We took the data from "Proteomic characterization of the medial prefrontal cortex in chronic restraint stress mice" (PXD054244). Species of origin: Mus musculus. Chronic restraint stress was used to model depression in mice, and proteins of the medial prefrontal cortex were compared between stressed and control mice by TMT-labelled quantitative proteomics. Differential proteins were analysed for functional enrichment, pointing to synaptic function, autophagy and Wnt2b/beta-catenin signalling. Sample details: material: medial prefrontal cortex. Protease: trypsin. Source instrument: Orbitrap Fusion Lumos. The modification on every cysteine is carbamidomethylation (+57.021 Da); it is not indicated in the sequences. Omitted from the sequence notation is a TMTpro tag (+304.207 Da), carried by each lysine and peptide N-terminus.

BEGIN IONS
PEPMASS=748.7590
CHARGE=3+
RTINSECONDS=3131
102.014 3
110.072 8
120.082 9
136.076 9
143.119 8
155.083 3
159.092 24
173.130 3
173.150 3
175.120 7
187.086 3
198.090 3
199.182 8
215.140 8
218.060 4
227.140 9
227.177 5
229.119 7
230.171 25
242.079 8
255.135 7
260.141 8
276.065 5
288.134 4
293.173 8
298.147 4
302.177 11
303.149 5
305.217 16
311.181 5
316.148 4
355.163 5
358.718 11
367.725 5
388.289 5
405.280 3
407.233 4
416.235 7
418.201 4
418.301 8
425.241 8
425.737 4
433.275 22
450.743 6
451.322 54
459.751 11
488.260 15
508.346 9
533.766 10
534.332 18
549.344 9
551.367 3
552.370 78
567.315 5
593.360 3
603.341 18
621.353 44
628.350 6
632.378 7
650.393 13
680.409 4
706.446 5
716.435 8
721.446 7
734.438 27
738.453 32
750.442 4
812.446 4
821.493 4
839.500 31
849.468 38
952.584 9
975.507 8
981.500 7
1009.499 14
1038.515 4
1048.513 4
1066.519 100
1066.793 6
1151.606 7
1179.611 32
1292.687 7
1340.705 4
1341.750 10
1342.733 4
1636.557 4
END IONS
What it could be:
* QTSLDCGILITWTK [99%]
Calculated mass: 2243.2481 Da | Bond coverage: 12 of 13 | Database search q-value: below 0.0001 | Protein: Hexokinase-1 (Hk1, P17710) | Measured neutral mass: 2243.255 Da
Fragment assignments: 451.322 y1, 552.370 y2, 738.453 y3, 839.500 y4, 952.584 y5, 433.275 b1, 621.353 b3, 734.438 b4, 849.468 b5, 1009.499 b6, 1066.519 b7, 1179.611 b8, 1292.687 b9, 821.493 y4-H2O, 603.341 b3-H2O, 716.435 b4-H2O, 1048.513 b7-H2O, 405.280 a1, 593.360 a3, 706.446 a4, 981.500 a6, 1151.606 a8, 199.182 int. IL-CO, 215.140 int. IT, 218.060 int. CG, 227.177 int. IL, 229.119 int. LD, 260.141 int. TW-CO, 276.065 int. DC, 288.134 int. TW, 159.092 immonium W, 305.217 cleaved tag